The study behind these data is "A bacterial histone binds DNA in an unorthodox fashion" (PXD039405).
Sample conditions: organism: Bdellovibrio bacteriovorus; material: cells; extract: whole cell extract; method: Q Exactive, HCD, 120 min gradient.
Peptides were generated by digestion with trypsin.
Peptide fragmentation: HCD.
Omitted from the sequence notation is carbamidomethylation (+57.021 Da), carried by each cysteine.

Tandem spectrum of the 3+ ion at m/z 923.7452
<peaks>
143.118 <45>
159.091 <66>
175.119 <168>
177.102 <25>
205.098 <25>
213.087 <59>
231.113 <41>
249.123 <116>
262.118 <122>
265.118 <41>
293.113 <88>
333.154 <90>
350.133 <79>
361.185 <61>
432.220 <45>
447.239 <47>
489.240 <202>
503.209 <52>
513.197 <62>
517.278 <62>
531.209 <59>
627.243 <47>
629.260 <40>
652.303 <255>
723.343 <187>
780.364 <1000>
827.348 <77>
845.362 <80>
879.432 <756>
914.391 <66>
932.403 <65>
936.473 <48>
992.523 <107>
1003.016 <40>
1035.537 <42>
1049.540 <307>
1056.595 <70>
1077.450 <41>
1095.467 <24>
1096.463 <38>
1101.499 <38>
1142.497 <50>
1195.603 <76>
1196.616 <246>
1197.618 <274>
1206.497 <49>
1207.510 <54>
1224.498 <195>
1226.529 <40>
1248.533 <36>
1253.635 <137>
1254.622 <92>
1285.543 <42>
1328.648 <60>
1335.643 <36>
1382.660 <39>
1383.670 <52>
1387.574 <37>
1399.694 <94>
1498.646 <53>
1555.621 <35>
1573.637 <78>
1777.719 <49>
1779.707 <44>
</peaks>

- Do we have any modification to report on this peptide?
  Yes, modified as follows: deamidation on N2.

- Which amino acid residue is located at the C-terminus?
  Arginine, written R.

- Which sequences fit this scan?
  SN[+0.9840]GDGVGGSISYEYEGFGIVGAYGAADR (confidence 0.90)

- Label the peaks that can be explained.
  780.36 is y8 | 879.43 is y9 | 1049.54 is y11 | 1197.62 is y12+i | 652.30 is y6 | 1196.62 is y12 | 489.24 is y5 | 1224.50 is b13 | 723.34 is y7 | 175.12 is y1 | 1253.64 is y13 | 262.12 is internal GFG | 992.52 is y10 | 293.11 is internal YE | 845.36 is b10 | 350.13 is internal YEG | 1573.64 is b16 | 827.35 is b10-H2O | 914.39 is b11-H2O | 932.40 is b11 | 513.20 is b6-H2O | 361.19 is y3 | 531.21 is b6 | 1207.51 is b13-H2O+i | 1383.67 is y14+i | 503.21 is a6 | 1777.72 is b18 | 1206.50 is b13-H2O | 627.24 is b8-H2O | 432.22 is y4 | 1077.45 is b12-H2O | 265.12 is internal YE-CO | 1382.66 is y14 | 1387.57 is b14 | 1555.62 is b16-H2O | 177.10 is internal GF-CO | 205.10 is internal GF | 1095.47 is b12